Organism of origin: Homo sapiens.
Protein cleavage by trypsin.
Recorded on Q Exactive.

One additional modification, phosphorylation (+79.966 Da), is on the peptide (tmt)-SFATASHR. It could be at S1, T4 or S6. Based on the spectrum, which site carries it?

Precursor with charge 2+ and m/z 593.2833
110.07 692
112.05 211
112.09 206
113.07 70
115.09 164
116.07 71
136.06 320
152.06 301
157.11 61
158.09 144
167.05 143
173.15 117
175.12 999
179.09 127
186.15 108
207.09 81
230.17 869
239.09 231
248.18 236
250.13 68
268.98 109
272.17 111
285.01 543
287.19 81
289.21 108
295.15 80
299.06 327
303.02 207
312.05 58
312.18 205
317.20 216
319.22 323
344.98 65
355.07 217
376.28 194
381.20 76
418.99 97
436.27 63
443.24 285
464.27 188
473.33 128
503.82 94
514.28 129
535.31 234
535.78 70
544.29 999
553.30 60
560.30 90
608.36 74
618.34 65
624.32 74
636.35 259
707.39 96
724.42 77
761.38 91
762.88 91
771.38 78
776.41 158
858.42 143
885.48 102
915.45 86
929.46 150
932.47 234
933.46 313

The position is S6, as in (tmt)-SFATAS(ph)HR. It is S6, and not T4, that fits b4 at 636.35 and b5 at 707.39. b1 at 317.20, b3 at 535.31 and b4 at 636.35: consistent with S6, not with S1.

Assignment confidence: firm
Fragment matches: y1 (175.12), precursor-98(2+) (544.29), tag ion (230.17), imm. H (110.07), b4 (636.35), b3 (535.31), b1 (317.20), imm. R-17 (112.09), y2 (312.18), b2 (464.27), b6-98 (776.41), y1-17 (158.09), a1 (289.21), b5 (707.39), y2-17 (295.15), y7-98 (771.38), y3-98 (381.20), a4 (608.36), y6-98 (624.32), b4-18 (618.34), a2 (436.27), y1-18 (157.11)